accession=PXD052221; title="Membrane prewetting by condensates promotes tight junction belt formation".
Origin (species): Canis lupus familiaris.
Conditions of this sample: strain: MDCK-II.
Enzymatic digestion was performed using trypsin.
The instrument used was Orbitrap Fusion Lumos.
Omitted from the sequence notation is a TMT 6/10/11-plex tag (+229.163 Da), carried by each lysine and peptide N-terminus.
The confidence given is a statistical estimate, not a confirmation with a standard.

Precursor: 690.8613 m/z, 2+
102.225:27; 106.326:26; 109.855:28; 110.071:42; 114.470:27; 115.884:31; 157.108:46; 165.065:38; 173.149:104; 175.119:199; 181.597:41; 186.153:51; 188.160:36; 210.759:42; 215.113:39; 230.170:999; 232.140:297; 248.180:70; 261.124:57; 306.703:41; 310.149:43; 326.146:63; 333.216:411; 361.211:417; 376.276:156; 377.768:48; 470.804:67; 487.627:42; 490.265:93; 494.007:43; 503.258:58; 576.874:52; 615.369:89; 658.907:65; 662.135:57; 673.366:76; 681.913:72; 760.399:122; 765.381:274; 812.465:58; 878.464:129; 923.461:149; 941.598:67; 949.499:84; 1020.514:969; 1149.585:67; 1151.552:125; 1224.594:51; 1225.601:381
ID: MPYSGLAAEGR
Assignment confidence: confident, 99%
Mods: only the fixed ones | Chemical formula: C57[13C]4H98N15[15N]O18S | Monoisotopic mass: 1379.7070 Da | Mass error: +0.7 ppm | Share of listed intensity explained: 67% | Cleavages seen: 9 of 10 | Observed mass: 1379.708 Da | Residues the ladder does not order: A8-E9
Identified fragments: 230.170 [whole tag]; 1020.514 [y10]; 361.211 [b1]; 333.216 [a1]; 232.140 [y2]; 765.381 [b5]; 175.119 [y1]; 923.461 [y9]; 878.464 [b6]; 760.399 [y8]; 949.499 [b7]; 673.366 [y7]; 1149.585 [b9]; 503.258 [y5]; 261.124 [int PY]; 157.108 [y1-H2O]; 215.113 [y2-NH3]